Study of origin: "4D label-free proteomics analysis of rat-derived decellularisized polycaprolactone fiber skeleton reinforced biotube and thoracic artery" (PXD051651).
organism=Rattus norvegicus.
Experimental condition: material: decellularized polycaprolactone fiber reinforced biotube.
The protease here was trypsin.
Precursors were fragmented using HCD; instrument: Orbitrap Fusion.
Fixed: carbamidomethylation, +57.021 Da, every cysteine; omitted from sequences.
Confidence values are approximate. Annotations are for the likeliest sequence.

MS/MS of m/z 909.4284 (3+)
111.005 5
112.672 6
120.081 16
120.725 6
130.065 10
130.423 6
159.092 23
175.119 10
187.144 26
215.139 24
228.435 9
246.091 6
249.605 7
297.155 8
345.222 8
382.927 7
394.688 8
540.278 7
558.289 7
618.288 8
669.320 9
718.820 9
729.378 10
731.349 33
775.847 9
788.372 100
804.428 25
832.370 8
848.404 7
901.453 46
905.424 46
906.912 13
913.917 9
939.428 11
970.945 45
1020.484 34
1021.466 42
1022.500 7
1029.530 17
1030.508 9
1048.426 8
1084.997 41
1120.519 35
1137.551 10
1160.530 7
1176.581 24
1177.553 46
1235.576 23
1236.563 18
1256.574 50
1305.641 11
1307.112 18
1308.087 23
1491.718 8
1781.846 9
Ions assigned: -
Interpretation: no reliable match
Neutral mass: 2725.263 Da